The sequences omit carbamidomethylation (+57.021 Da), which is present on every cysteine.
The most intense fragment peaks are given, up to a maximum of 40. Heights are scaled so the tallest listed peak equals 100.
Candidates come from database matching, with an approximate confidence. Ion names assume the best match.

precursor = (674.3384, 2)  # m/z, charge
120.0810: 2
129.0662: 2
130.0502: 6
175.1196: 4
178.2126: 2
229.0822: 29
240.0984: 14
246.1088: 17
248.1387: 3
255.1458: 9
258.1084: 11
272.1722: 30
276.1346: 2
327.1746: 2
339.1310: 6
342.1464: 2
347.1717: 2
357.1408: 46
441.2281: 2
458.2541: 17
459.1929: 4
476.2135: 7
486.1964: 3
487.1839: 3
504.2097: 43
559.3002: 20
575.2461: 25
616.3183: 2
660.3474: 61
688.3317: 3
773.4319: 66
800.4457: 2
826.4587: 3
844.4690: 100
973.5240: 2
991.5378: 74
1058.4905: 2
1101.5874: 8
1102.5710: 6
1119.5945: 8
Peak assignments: [(844.4690, "y7+"), (991.5378, "y8+"), (773.4319, "y6+"), (660.3474, "y5+"), (357.1408, "b3+"), (504.2097, "b4+"), (272.1722, "y2+"), (229.0822, "b2+"), (575.2461, "b5+"), (559.3002, "y4+"), (458.2541, "y3+"), (240.0984, "int. EQ-H2O"), (258.1084, "int. EQ"), (255.1458, "y2-NH3+"), (1119.5945, "y9+"), (1101.5874, "y9-H2O+"), (476.2135, "a4+"), (1102.5710, "y9-NH3+"), (339.1310, "b3-H2O+"), (175.1196, "y1+"), (688.3317, "b6+"), (826.4587, "y7-H2O+"), (487.1839, "b4-NH3+"), (248.1387, "int. QF-CO"), (486.1964, "b4-H2O+"), (1058.4905, "b9-H2O+"), (973.5240, "y8-H2O+"), (347.1717, "int. QFA"), (441.2281, "y3-NH3+"), (276.1346, "int. QF"), (120.0810, "immonium F")]
Rank 1: [Acetyl]-GEQFALTTWPR
Reliability: high, 99%
Competing matches: none
Chemical formula: C62H90N16O18; Share of listed intensity explained: 94%; Bond coverage: 9 of 10; Residues whose order the peaks leave open: G1-E2

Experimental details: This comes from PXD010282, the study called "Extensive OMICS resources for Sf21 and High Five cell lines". Species listed for the study: Spodoptera frugiperda and Trichoplusia ni. Experimental condition: strain: High Five; material: cells; extract: tryptic peptides, high pH reversed-phase prefractionated; method: MaxQuant Andromeda peak list, HCD FTMS. Digested with trypsin. These are deconvoluted peaks, so an ion of higher charge, the precursor included, can appear at its 1+ m/z.